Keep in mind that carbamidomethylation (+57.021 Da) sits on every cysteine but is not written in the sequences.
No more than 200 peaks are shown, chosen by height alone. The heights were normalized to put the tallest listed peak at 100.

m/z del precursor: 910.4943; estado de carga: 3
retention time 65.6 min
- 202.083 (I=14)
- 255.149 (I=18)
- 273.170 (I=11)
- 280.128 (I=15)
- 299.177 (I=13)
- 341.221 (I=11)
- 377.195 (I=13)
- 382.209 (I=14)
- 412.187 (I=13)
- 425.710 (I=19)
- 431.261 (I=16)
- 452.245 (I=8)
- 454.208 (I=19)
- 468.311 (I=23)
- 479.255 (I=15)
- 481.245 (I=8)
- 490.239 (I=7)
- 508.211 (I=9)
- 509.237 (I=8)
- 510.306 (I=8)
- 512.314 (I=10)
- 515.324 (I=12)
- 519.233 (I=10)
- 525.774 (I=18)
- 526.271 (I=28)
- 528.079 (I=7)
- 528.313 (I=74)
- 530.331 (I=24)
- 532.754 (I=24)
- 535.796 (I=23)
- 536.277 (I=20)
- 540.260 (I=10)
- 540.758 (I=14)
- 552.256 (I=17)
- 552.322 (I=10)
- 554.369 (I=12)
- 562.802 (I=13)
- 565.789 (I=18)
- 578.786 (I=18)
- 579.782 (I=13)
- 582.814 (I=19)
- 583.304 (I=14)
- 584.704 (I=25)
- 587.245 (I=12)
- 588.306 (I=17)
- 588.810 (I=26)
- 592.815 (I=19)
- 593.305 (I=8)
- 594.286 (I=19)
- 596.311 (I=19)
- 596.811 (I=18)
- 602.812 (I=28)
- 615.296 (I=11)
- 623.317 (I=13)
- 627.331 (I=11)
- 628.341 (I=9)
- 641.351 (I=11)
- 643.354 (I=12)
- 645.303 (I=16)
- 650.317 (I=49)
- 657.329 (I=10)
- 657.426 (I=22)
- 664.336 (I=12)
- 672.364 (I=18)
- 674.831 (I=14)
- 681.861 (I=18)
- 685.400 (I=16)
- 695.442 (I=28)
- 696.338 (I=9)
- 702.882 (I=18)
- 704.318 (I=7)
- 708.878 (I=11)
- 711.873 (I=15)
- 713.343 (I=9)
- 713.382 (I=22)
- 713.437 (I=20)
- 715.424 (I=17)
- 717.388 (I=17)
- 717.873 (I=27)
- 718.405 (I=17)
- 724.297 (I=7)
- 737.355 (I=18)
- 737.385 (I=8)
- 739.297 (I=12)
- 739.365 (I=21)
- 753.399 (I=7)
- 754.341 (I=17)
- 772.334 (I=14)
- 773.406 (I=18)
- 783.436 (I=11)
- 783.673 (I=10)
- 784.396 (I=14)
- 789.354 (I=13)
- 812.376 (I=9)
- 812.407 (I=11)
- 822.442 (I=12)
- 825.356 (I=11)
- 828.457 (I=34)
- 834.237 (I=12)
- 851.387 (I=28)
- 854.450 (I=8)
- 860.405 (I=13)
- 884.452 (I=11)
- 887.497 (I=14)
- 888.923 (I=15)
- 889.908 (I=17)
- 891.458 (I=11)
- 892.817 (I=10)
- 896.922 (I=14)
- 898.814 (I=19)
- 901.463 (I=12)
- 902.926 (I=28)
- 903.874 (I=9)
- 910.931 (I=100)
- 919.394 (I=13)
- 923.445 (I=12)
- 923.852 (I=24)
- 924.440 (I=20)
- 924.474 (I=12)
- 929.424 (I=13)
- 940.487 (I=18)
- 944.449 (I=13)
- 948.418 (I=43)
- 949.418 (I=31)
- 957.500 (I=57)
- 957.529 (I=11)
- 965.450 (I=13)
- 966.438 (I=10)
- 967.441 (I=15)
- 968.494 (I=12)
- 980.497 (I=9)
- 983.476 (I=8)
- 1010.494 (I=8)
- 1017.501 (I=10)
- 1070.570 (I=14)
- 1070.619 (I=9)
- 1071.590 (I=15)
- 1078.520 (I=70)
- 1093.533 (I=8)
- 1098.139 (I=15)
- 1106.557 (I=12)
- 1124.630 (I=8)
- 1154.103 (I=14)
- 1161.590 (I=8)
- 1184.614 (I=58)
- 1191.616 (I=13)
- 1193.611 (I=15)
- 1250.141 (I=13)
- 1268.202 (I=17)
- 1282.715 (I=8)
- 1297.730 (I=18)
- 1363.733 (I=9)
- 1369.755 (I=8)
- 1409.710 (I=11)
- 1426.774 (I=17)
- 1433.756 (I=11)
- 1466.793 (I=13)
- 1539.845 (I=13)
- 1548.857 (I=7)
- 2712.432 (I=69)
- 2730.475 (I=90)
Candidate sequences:
- GHLDNISNNLLIGAINIEN[+0.9840]GKPNAVK (prob. 0.98)
Error: +3.8 ppm
Share of listed intensity explained: 27%
Bonds covered: 16 of 25
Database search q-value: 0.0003
Protein: Aconitate hydratase, mitochondrial (CHLRE_01g042750v5, A0A2K3E7I5)
Precursor neutral mass: 2728.461 Da
Residues the ladder does not order: G1-H2, L3-I6, G13-A14, G20-K21, N23-K26
Fragment ions: 341.221 [int. NLL], 382.209 [int. PNAV], 431.261 [y(4)], 479.255 [y(9) 2+], 519.233 [b(5)-H2O], 528.313 [y(5)], 535.796 [y(10) 2+], 592.815 [y(11) 2+], 596.311 [b(11) 2+], 596.811 [b(11) 2+ isotope], 650.317 [b(6)], 672.364 [b(13)-H2O 2+], 713.382 [y(14) 2+], 713.437 [y(7)], 737.355 [b(7)], 828.457 [y(8)], 851.387 [b(8)], 940.487 [y(9)-NH3], 948.418 [b(9)-NH3], 949.418 [b(9)-NH3 isotope], 957.500 [y(9)], 965.450 [b(9)], 1070.570 [y(10)], 1078.520 [b(10)], 1184.614 [y(11)], 1191.616 [b(11)], 1268.202 [y(24) 2+], 1297.730 [y(12)]

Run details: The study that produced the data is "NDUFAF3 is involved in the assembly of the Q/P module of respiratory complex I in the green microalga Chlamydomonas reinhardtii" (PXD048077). Sample: Chlamydomonas reinhardtii. Experimental condition: material: purified mitochondria; extract: immunoprecipitation eluate. Peptides were generated by digestion with trypsin. Instrument used: Q Exactive.